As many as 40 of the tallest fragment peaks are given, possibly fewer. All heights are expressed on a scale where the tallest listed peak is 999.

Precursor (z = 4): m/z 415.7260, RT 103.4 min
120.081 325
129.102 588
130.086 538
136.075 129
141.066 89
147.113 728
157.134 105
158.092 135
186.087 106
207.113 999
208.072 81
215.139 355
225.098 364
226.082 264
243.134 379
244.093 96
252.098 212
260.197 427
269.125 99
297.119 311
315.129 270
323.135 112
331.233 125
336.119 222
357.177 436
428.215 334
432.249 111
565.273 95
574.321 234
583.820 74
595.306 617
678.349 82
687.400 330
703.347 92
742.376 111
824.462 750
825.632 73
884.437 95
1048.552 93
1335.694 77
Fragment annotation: 824.462 y7+, 147.113 y1+, 595.306 b6-NH3+, 129.102 y1-H2O+, 130.086 y1-NH3+, 357.177 b3+, 260.197 y2+, 243.134 b2+, 225.098 int SH, 215.139 a2+, 428.215 b4+, 687.400 y6+, 297.119 int ENA-H2O, 315.129 int ENA, 226.082 int EN-H2O, 574.321 y5+, 158.092 int NA-CO, 331.233 y3+, 186.087 int NA, 244.093 int EN, 1048.552 y9+
Candidate peptides:
1. IENAALSHHLDQALK (confidence 0.99)
Calculated monoisotopic mass: 1658.8740 Da
Explained intensity: 70%
Protein match: Protein translocase subunit SecA (secA, O25475)
Taxon: Helicobacter pylori

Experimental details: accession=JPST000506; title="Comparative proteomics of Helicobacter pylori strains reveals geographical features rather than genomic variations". Conditions of this sample: organism: Helicobacter pylori. The protease used was trypsin.